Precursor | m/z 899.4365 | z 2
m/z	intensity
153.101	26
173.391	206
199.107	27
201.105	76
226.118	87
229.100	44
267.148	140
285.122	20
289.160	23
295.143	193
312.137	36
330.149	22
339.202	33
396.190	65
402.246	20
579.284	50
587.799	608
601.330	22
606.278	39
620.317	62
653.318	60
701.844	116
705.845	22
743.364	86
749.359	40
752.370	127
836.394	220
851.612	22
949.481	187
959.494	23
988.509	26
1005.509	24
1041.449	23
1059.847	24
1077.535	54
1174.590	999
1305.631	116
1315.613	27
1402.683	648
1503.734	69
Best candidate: FFTPMPQLSESMLNR (prob. 99%)
Modified residues: none; Chemical formula: C80H124N20O23S2; Mass error: -0.3 ppm; Cleavages seen: 11 of 14; From protein: Acetyltransferase Pat (FEAC_21050, A0A0D8FS62); Precursor neutral mass: 1796.858 Da; Order not fixed by the main ion series: S11-M12, N14-R15
What each peak is: y_2 (289.160), y_3 (402.246), y_5 (620.317), y_6 (749.359), y_7 (836.394), y_8 (949.481), y_9 (1077.535), y_10 (1174.590), y_10++ (587.799), y_11 (1305.631), y_11++ (653.318), y_12 (1402.683), y_12++ (701.844), y_13 (1503.734), y_13++ (752.370), b_2 (295.143), b_3 (396.190), y_10-NH3++ (579.284), y_13-H2O++ (743.364), b_5-H2O (606.278), a_2 (267.148), int TP (199.107), int PM-CO (201.105), int PQ (226.118), int PM (229.100), int TPM-H2O (312.137), int TPM (330.149), int PQL (339.202)

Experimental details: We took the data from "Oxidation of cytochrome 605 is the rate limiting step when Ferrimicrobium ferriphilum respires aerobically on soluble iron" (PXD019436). Source species: Ferrimicrobium acidiphilum DSM 19497. The sample: run type: fraction series; strain: DSM 19497; material: cells; fraction: basic reverse phase fraction 04. Proteins were digested with trypsin. Run on Orbitrap Fusion, fragmented with HCD.